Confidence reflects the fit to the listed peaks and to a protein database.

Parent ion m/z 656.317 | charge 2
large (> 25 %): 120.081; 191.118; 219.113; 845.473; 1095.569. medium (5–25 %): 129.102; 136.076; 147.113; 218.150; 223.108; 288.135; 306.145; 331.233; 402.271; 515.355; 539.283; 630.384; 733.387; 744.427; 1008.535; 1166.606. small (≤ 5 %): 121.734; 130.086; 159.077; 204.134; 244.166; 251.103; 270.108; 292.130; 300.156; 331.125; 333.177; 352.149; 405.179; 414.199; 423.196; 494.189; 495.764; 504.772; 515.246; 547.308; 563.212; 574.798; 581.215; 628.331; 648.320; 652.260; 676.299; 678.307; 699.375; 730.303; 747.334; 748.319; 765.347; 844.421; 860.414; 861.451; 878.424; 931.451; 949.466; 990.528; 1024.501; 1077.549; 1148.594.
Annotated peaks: y1-H2O+ (129.10); y1-NH3+ (130.09); imm Y (136.08); y1+ (147.11); y2+ (204.13); b3-H2O+ (270.11); y3+ (333.18); y5+ (547.31); y6+ (733.39); y7-NH3+ (844.42); y7+ (861.45); y8+ (1024.50)
Hits:
1. ESAYQWTLEGK (prob. 99%)
PTMs: none
Calculated monoisotopic mass: 1310.6143 Da
Matched intensity: 10%
Cleavages seen: 7 of 10
Protein match: DNA, SC102 (AO090102000546, Q2UA47)
Organism: Aspergillus oryzae
Measured neutral mass: 1310.619 Da

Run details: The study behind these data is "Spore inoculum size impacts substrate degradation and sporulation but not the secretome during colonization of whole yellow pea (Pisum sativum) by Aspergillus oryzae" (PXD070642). Species listed for the study: Lathyrus oleraceus and Aspergillus oryzae RIB40. Aqueous extracts of colonized peas; SDC lysis, TCEP/CAA reduction-alkylation, Lys-C/trypsin digestion, C18 cleanup; nanoLC C18 85 min gradient, Orbitrap Exploris 480 DDA HCD, technical triplicates. The sample: material: aqueous extract of colonized pea; time: 7 days; medium: whole yellow pea (solid-state fermentation). The protein sample was treated with trypsin for digestion. Acquisition was done on Orbitrap Exploris 480.